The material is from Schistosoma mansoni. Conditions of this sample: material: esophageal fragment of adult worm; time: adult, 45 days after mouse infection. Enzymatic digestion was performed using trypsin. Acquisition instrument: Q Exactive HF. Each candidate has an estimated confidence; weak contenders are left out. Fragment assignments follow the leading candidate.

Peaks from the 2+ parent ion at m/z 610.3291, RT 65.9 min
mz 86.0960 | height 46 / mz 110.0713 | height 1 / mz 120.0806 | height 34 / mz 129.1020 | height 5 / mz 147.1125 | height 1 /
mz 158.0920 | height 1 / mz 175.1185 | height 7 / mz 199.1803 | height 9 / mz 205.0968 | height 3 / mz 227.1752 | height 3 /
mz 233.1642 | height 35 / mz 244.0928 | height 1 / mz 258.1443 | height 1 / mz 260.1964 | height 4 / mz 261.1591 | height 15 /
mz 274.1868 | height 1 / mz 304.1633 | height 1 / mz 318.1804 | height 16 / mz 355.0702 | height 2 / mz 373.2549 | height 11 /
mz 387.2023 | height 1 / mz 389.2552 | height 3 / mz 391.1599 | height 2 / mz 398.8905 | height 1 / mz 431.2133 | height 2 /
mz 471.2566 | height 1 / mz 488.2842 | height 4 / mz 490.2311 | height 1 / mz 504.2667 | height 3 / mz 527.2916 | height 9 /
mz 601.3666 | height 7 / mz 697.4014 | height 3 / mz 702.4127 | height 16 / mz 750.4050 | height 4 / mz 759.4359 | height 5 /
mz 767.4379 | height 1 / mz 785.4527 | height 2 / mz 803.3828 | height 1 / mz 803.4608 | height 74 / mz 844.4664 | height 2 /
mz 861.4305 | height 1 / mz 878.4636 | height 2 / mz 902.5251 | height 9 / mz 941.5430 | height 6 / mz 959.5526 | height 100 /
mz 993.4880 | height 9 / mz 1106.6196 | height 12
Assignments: 147.1125 y1 +K | 260.1964 y2 +L | 504.2667 y4 +ED | 750.4050 y6 +FV | 878.4636 y7 +Q | 993.4880 y8 +D | 227.1752 b2 +LL | 129.1020 y1-H2O | 861.4305 y7-NH3 | 199.1803 a2 | 391.1599 int. DQF | 490.2311 int. DQFV | 86.0960 Imm-L/I | 120.0806 Imm-F
Call: LLDQFVEDLK
Probability correct: 0.99
Modifications: none
Formula: C56H90N12O18
Calculated mass: 1218.6496 Da
Share of listed intensity explained: 26%
Bonds covered: 6 of 9
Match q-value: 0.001
Precursor neutral mass: 1218.644 Da
Residues the ladder does not order: F5-V6, E7-D8
Likely interfering peptide: LFGVTTLDVVR (2+), giving 175.1185 y1 | 261.1591 b2 | 274.1868 y2 | 318.1804 b3 | 373.2549 y3 | 488.2842 y4 | 601.3666 y5 | 702.4127 y6 | 803.4608 y7 | 902.5251 y8 | 959.5526 y9 | 1106.6196 y10